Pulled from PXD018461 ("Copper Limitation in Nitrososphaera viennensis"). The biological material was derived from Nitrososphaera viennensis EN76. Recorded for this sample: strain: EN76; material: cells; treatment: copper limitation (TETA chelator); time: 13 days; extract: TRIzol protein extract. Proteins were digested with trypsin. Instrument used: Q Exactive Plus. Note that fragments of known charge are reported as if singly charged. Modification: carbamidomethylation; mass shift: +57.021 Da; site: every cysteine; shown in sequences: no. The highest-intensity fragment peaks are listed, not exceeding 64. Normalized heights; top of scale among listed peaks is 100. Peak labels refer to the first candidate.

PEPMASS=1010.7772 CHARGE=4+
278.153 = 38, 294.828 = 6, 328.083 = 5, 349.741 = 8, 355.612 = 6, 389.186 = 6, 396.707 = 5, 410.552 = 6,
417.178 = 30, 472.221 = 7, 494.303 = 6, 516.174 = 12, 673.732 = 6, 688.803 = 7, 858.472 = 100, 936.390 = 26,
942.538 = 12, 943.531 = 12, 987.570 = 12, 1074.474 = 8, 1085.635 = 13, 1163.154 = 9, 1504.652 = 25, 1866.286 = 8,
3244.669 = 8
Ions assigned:
y2 +MK 278.153
y7 858.472
y9 +VK 1085.635
b4 417.178
b8 936.390
b13 1504.652
y3-H2O 389.186
Top hit: MGLDMKEMPNVEEVIIKTDTKEFYLVKPQIIEMK
Confidence: 0.60